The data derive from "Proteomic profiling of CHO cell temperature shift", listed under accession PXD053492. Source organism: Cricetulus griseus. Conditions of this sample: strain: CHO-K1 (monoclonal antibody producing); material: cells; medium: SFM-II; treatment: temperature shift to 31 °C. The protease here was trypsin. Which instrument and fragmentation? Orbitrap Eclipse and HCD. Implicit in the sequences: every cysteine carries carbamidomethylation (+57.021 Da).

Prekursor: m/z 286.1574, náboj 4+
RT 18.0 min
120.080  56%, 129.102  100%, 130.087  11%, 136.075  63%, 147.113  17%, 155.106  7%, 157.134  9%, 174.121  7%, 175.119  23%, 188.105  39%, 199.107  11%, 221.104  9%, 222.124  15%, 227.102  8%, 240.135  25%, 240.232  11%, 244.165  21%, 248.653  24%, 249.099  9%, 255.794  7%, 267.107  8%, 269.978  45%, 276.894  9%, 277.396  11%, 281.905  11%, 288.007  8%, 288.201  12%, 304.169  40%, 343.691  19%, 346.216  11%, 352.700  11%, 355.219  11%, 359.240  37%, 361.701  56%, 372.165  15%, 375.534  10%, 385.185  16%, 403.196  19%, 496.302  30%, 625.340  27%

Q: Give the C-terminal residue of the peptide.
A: R, arginine.

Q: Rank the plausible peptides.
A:
- QKYPEHAIR	99%

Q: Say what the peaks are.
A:
| m/z | ion |
|---|---|
| 120.08 | b2-H2O++ |
| 136.08 | Imm-Y |
| 175.12 | y1 |
| 199.11 | int(PE-CO) |
| 227.10 | int(PE) |
| 240.14 | b2-NH3 |
| 248.65 | y4++ |
| 249.10 | int(EH-H2O) |
| 267.11 | int(EH) |
| 281.91 | prec-NH3++++ |
| 288.20 | y2 |
| 304.17 | y5-H2O++ |
| 352.70 | y6-H2O++ |
| 359.24 | y3 |
| 361.70 | y6++ |
| 403.20 | b3-NH3 |
| 496.30 | y4 |
| 625.34 | y5 |

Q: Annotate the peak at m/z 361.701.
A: m/z 361.701 is due to y6++, that is, the last 6 residues (PEHAIR), charge 2+.

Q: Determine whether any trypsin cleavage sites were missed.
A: Yes, 1; the enzyme did not cut after K2.